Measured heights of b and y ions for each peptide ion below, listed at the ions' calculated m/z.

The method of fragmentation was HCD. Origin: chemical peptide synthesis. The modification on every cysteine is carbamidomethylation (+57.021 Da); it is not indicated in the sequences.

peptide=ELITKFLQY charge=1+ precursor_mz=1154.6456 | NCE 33
-----
243.134;559 b2
310.140;70 y2
356.218;320 b3
423.224;30 y3
457.266;380 b4
570.292;20 y4
585.361;210 b5
698.387;280 y5
732.429;999 b6
799.435;200 y6
845.513;460 b7
912.519;30 y7
973.572;160 b8
-----

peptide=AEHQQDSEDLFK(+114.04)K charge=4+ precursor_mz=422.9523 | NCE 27
-----
147.113;230 y1
201.087;90 b2
233.606;50 b4++
268.663;70 y3++
297.635;70 b5++
325.205;70 y4++
338.146;190 b3
355.149;160 b6++
382.719;30 y5++
389.251;649 y2
398.665;140 b7++
463.186;160 b8++
466.204;300 b4
490.756;70 y7++
514.899;40 b12+++
520.699;350 b9++
536.319;999 y3
594.263;220 b5
649.403;180 y4
709.290;300 b6
764.430;320 y5
796.322;190 b7
893.473;40 y6
925.365;80 b8
1040.392;280 b9
-----

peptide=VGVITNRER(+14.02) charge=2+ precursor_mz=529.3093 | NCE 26
-----
157.097;70 b2
189.135;959 y1
256.166;430 b3
318.177;60 y2
345.188;80 y5++
369.250;70 b4
401.730;240 y6++
451.264;180 y7++
479.775;250 y8++
689.369;70 y5
802.453;50 y6
869.484;999 b8
-----

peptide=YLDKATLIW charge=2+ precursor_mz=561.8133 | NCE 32
-----
205.097;999 y1
277.155;110 b2
318.181;180 y2
392.182;70 b3
520.277;50 b4
591.314;120 b5
692.361;240 b6
731.445;30 y6
805.445;629 b7
846.472;90 y7
918.529;250 b8
-----